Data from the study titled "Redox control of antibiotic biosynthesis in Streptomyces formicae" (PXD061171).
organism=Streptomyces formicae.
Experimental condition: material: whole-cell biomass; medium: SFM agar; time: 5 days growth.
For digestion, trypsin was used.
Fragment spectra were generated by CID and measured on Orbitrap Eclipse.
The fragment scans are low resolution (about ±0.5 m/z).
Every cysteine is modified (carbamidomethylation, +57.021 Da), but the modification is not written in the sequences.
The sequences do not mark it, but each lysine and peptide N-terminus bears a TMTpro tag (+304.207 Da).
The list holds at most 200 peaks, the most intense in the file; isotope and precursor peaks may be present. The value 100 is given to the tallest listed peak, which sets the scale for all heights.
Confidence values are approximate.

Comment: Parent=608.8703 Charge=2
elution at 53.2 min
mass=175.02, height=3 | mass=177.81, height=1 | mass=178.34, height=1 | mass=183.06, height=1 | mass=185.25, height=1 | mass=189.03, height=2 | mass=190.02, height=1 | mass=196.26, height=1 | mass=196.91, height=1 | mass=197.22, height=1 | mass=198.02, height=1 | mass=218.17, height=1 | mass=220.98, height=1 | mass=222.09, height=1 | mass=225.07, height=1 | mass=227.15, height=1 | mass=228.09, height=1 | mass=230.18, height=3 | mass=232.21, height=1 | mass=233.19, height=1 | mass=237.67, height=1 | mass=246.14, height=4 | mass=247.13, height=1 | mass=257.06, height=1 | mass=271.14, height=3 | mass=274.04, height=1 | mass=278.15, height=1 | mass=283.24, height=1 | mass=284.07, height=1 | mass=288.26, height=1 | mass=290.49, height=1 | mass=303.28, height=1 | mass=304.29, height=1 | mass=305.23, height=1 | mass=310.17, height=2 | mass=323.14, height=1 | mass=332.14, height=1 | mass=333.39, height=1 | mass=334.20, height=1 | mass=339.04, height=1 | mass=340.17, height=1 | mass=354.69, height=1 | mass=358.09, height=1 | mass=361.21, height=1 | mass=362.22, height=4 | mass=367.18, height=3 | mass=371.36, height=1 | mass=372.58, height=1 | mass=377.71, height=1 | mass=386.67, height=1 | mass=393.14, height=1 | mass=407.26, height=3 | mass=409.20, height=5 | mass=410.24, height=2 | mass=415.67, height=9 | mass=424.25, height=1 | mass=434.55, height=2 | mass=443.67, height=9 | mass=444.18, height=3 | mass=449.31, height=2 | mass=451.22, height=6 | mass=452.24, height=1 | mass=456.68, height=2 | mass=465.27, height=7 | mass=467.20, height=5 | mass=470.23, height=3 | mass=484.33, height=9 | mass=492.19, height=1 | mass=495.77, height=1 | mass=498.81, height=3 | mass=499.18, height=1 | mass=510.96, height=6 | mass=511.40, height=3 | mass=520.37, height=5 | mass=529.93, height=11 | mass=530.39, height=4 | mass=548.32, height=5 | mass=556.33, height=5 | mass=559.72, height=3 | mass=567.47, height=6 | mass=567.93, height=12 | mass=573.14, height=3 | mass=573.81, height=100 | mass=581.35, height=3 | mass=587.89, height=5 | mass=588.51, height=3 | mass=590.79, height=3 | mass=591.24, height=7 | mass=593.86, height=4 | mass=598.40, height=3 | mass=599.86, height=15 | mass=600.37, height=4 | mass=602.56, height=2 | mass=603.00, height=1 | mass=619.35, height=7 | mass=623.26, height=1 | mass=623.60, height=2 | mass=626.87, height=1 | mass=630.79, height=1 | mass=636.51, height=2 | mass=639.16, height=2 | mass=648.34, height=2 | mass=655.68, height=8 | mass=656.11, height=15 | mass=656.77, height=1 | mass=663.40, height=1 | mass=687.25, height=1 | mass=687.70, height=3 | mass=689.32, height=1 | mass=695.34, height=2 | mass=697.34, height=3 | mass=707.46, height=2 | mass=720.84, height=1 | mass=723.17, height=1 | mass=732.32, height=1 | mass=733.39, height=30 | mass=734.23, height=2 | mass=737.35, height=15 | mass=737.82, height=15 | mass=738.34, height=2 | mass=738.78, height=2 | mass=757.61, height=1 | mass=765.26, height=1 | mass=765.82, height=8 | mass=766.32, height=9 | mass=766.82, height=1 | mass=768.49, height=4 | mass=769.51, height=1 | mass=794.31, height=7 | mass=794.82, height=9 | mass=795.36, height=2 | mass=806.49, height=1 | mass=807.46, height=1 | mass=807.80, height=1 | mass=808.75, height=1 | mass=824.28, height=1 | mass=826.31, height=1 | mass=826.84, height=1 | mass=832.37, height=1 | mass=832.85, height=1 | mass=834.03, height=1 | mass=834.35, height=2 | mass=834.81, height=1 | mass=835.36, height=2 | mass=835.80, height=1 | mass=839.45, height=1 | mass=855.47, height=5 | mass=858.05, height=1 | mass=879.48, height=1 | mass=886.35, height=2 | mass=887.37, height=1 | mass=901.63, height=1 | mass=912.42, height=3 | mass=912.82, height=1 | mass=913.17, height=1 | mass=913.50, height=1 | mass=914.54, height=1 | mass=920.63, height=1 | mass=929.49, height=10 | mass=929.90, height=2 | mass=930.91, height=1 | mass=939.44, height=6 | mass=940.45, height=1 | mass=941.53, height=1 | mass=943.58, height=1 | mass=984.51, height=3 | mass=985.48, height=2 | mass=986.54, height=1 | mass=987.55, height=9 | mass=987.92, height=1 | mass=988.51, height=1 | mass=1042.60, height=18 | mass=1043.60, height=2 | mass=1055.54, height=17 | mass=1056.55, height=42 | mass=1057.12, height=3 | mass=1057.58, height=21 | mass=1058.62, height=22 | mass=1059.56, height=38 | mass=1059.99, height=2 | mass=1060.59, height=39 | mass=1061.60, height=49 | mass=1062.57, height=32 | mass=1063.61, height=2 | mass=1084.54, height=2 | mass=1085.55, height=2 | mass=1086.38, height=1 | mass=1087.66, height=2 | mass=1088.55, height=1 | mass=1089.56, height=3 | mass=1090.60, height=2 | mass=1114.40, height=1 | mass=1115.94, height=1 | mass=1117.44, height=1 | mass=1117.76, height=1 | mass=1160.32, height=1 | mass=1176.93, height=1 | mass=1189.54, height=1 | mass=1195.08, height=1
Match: GSAVNPVLR (confidence 90%)
Modified residues: only the fixed ones; Elemental formula: C47[13C]7H94N14[15N]2O15; Intensity explained: 15%; Bond coverage: 7 of 8; Neutral mass: 1215.726 Da; Order taken from the database: P6-V7
What each peak is:
  733.39 b5
  1042.60 b8
  599.86 parent-H2O²⁺
  929.49 b7
  484.33 y4
  619.35 b4
  520.37 b3
  855.47 y8
  467.20 y4-NH3
  768.49 y7
  362.22 b1
  598.40 y5
  175.02 y1
  581.35 y5-NH3
  912.42 b7-NH3
  271.14 y2-NH3
  697.34 y6
  734.23 b5 iso1
  1043.60 b8 iso1
  769.51 y7 iso1